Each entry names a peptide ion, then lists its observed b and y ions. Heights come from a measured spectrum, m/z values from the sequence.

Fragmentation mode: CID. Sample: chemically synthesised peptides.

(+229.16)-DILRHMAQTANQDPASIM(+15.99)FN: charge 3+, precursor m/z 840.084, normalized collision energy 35
280.129	10	y(2)
345.197	80	b(1)
427.165	60	y(3)
458.281	30	b(2)
498.287	10	b(6)++
533.805	20	b(7)++
540.249	10	y(4)
571.365	20	b(3)
597.834	60	b(8)++
627.281	40	y(5)
648.358	50	b(9)++
683.877	100	b(10)++
698.318	30	y(6)
727.466	20	b(4)
740.898	160	b(11)++
795.371	250	y(7)
804.928	180	b(12)++
862.441	999	b(13)++
864.525	30	b(5)
910.398	50	y(8)
946.486	210	b(15)++
974.444	20	y(17)++
990.002	120	b(16)++
995.566	20	b(6)
1030.986	30	y(18)++
1038.456	80	y(9)
1046.544	350	b(17)++
1066.603	20	b(7)
1087.528	40	y(19)++
1120.062	280	b(18)++
1152.499	30	y(10)
1193.596	20	b(19)++
1194.661	10	b(8)
1366.746	10	b(10)
1523.679	10	y(14)

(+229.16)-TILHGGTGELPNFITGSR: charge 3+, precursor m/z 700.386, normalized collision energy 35
319.172	30	y(3)
331.218	20	b(1)
347.726	80	b(4)++
376.237	170	b(5)++
420.220	90	y(4)
444.302	60	b(2)
446.238	10	y(8)++
455.271	140	b(7)++
483.782	60	b(8)++
502.780	40	y(9)++
533.304	80	y(5)
548.303	729	b(9)++
557.386	210	b(3)
567.301	20	y(10)++
595.812	160	y(11)++
604.845	669	b(10)++
646.336	20	y(12)++
653.372	40	b(11)++
674.846	20	y(13)++
680.373	90	y(6)
710.393	30	b(12)++
751.466	30	b(5)
771.887	30	y(15)++
783.927	60	b(13)++
794.416	60	y(7)
808.488	20	b(6)
828.429	20	y(16)++
840.470	60	b(14)++
890.993	20	b(15)++
891.468	999	y(8)
909.536	30	b(7)
963.020	30	b(17)++
1004.552	140	y(9)
1095.600	30	b(9)
1133.595	40	y(10)
1190.616	80	y(11)
1208.684	60	b(10)
1291.664	10	y(12)
1348.686	10	y(13)
1405.707	30	y(14)

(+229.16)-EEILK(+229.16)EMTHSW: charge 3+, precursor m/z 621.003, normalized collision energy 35
205.097	36	y(1)
292.129	107	y(2)
359.213	36	b(1)
429.188	89	y(3)
488.255	54	b(2)
530.236	107	y(4)
536.344	214	b(5)++
574.292	36	y(7)++
601.339	500	b(3)
661.276	54	y(5)
666.386	517	b(7)++
687.376	36	y(9)++
714.424	36	b(4)
716.910	999	b(8)++
751.897	36	y(10)++
785.439	303	b(9)++
790.319	18	y(6)
828.955	89	b(10)++

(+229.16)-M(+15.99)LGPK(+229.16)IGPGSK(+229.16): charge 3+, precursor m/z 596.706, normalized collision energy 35
260.668	10	y(3)++
309.195	40	y(4)++
337.705	20	y(5)++
376.276	120	y(1)
377.206	210	b(1)
463.308	110	y(2)
490.290	150	b(2)
501.315	190	b(5)++
520.329	90	y(3)
557.857	629	b(6)++
572.876	40	y(7)++
586.367	599	b(7)++
617.382	589	y(4)
621.403	539	y(8)++
634.894	20	b(8)++
644.364	10	b(4)
649.913	629	y(9)++
663.404	80	b(9)++
674.403	999	y(5)
706.456	639	y(10)++
706.920	500	b(10)++
787.488	230	y(6)
1001.622	10	b(5)
1114.706	10	b(6)
1144.745	10	y(7)
1171.727	10	b(7)
1411.904	10	y(10)
1412.834	10	b(10)

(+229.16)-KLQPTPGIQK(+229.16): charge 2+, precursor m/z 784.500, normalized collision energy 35
358.265	33	b(1)
376.276	426	y(1)
447.784	16	b(6)++
471.349	328	b(2)
504.334	246	y(2)
596.866	164	b(9)++
599.408	672	b(3)
605.871	49	y(9)++
617.418	82	y(3)
674.440	82	y(4)
696.461	115	b(4)
771.493	753	y(5)
797.508	262	b(5)
872.540	65	y(6)
894.561	33	b(6)
951.582	131	b(7)
969.593	999	y(7)
1064.667	246	b(8)
1097.652	180	y(8)
1192.725	295	b(9)
1210.736	131	y(9)

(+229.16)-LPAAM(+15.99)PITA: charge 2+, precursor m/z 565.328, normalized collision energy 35
191.103	83	y(2)
343.254	194	b(1)
401.239	610	y(4)
511.344	388	b(3)
548.275	83	y(5)
582.381	55	b(4)
729.417	999	b(5)
787.402	194	y(8)
939.553	277	b(7)

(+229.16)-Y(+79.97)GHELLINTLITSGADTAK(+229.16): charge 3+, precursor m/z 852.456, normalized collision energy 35
376.276	210	y(1)
398.665	20	b(4)++
447.313	130	y(2)
455.207	40	b(5)++
473.200	40	b(1)
490.267	30	y(8)++
511.749	90	b(6)++
530.221	20	b(2)
546.809	30	y(9)++
548.361	120	y(3)
568.291	80	b(7)++
603.351	20	y(10)++
625.313	110	b(8)++
653.874	30	y(11)++
663.387	210	y(4)
667.280	320	b(3)
675.836	60	b(9)++
710.896	90	y(12)++
732.378	230	b(10)++
734.425	170	y(5)
767.438	40	y(13)++
788.921	999	b(11)++
791.446	400	y(6)
796.323	100	b(4)
823.980	130	y(14)++
839.444	70	b(12)++
878.478	220	y(7)
880.522	40	y(15)++
882.960	40	b(13)++
909.407	50	b(5)
911.471	110	b(14)++
945.043	20	y(16)++
946.990	380	b(15)++
979.526	370	y(8)
1004.503	380	b(16)++
1022.491	70	b(6)
1042.083	40	y(18)++
1055.027	160	b(17)++
1090.546	210	b(18)++
1092.610	210	y(9)
1135.575	70	b(7)
1205.694	40	y(10)
1249.618	20	b(8)
1306.742	20	y(11)
1420.785	20	y(12)
1463.750	10	b(10)
1576.834	10	b(11)

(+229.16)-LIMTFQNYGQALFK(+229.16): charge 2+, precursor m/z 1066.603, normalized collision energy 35
343.254	380	b(1)
376.276	360	y(1)
456.338	679	b(2)
523.344	579	y(2)
587.379	599	b(3)
636.428	460	y(3)
649.359	30	y(9)++
688.427	589	b(4)
707.465	500	y(4)
722.893	10	y(10)++
773.417	20	y(11)++
835.524	609	y(5)
838.937	10	y(12)++
892.545	999	y(6)
895.479	20	y(13)++
963.553	769	b(6)
1055.609	300	y(7)
1077.596	460	b(7)
1169.652	769	y(8)
1240.660	619	b(8)
1297.710	849	y(9)
1425.740	390	b(10)
1444.779	679	y(10)
1496.777	440	b(11)
1545.826	689	y(11)
1609.861	430	b(12)
1676.867	779	y(12)
1756.929	340	b(13)
1789.951	390	y(13)

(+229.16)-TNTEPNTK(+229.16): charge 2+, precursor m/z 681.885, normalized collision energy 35
331.218	160	b(1)
376.276	210	y(1)
445.261	190	b(2)
459.758	20	y(6)++
477.323	240	y(2)
516.780	10	y(7)++
546.308	250	b(3)
591.366	110	y(3)
675.351	809	b(4)
688.419	999	y(4)
772.404	30	b(5)
817.462	150	y(5)
886.447	100	b(6)
918.509	170	y(6)
987.494	110	b(7)
1032.552	220	y(7)

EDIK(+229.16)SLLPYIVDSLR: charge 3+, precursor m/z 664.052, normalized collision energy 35
245.077	10	b(2)
295.169	10	y(5)++
358.161	40	b(3)
375.235	40	y(3)
401.729	50	b(5)++
433.243	20	y(7)++
458.271	320	b(6)++
481.769	979	y(8)++
490.262	90	y(4)
514.813	909	b(7)++
538.311	320	y(9)++
563.339	50	b(8)++
589.330	150	y(5)
638.369	20	y(11)++
644.871	130	b(9)++
701.413	110	b(10)++
702.414	140	y(6)
715.419	50	b(4)
750.947	50	b(11)++
802.451	50	b(5)
808.461	70	b(12)++
816.998	40	y(12)++
851.977	80	b(13)++
865.478	60	y(7)
873.540	40	y(13)++
908.519	20	b(14)++
915.535	160	b(6)
962.531	999	y(8)
1028.619	280	b(7)
1075.615	280	y(9)
1188.699	10	y(10)

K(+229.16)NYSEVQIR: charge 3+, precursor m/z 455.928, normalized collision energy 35
175.119	185	y(1)
236.658	43	b(2)++
258.169	86	y(4)++
288.203	243	y(2)
318.189	300	b(3)++
322.690	86	y(5)++
361.705	999	b(4)++
366.206	628	y(6)++
416.262	599	y(3)
426.227	542	b(5)++
447.738	400	y(7)++
472.308	814	b(2)
475.761	671	b(6)++
515.330	970	y(4)
539.790	385	b(7)++
596.332	485	b(8)++
635.371	442	b(3)
644.373	799	y(5)
722.403	71	b(4)
731.405	471	y(6)
851.446	57	b(5)
894.468	14	y(7)

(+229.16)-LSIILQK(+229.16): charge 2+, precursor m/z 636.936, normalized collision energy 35
343.254	340	b(1)
376.276	400	y(1)
430.286	490	b(2)
504.334	529	y(2)
543.370	599	b(3)
617.418	859	y(3)
656.454	649	b(4)
730.502	919	y(4)
769.539	539	b(5)
843.586	390	y(5)
897.597	290	b(6)
930.619	999	y(6)

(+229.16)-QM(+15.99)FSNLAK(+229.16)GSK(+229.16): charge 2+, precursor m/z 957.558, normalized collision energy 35
358.229	444	b(1)
376.276	888	y(1)
463.308	222	y(2)
474.816	222	y(5)++
505.264	222	b(2)
520.329	999	y(3)
588.379	333	y(7)++
631.895	333	y(8)++
652.333	111	b(3)
697.897	222	b(8)++
705.429	111	y(9)++
726.408	222	b(9)++
739.365	222	b(4)
769.924	444	b(10)++
778.947	333	y(10)++
853.408	666	b(5)
877.587	999	y(4)
966.492	222	b(6)
1037.529	333	b(7)
1061.708	333	y(6)
1175.751	333	y(7)
1262.783	555	y(8)
1394.787	444	b(8)
1409.852	333	y(9)
1451.808	222	b(9)
1538.840	444	b(10)
1556.887	444	y(10)